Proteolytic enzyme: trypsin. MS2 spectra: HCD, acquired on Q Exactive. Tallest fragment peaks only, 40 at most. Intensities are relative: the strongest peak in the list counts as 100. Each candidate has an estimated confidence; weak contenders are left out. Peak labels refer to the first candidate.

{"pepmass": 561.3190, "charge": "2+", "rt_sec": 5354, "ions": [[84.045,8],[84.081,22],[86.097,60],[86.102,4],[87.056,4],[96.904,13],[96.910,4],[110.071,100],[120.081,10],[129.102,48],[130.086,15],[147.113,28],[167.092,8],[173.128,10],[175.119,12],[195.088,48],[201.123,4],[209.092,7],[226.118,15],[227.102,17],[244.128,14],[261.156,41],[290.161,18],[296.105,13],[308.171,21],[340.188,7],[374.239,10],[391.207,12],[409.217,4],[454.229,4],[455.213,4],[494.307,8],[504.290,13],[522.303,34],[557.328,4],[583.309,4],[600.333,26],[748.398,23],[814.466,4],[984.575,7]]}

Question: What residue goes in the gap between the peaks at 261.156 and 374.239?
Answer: Peak-to-peak difference 113.083; matches leucine or isoleucine (L/I), residue mass 113.084.

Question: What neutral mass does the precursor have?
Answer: Neutral mass = 2 × (m/z − 1.00728) = 1120.623 Da.

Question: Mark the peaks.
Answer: Imm-E-18 84.05, Imm-K-17 84.08, Imm-L/I 86.10, Imm-N 87.06, Imm-H 110.07, y1-18 129.10, y1-17 130.09, y1 147.11, a2 167.09, b2 195.09, internal PE-18 209.09, internal PE 227.10, y2-17 244.13, y2 261.16, b3-18 290.16, b3 308.17, internal LPE 340.19, y3 374.24, b4-18 391.21, b4 409.22, internal PEIN 454.23, a5 494.31, b5-18 504.29, b5 522.30, y5-17 583.31, y5 600.33, b7 748.40, y7 814.47, y9 984.58

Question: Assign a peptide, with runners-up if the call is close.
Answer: HGITLPEINK
Match probability: 99%

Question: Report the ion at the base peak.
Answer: The peak at m/z 110.071 is assigned to Imm-H, which represents the immonium ion of histidine.

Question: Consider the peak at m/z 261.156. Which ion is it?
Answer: The annotation at m/z 261.156 is y2, which stands for the last 2 residues (NK), charge 1+.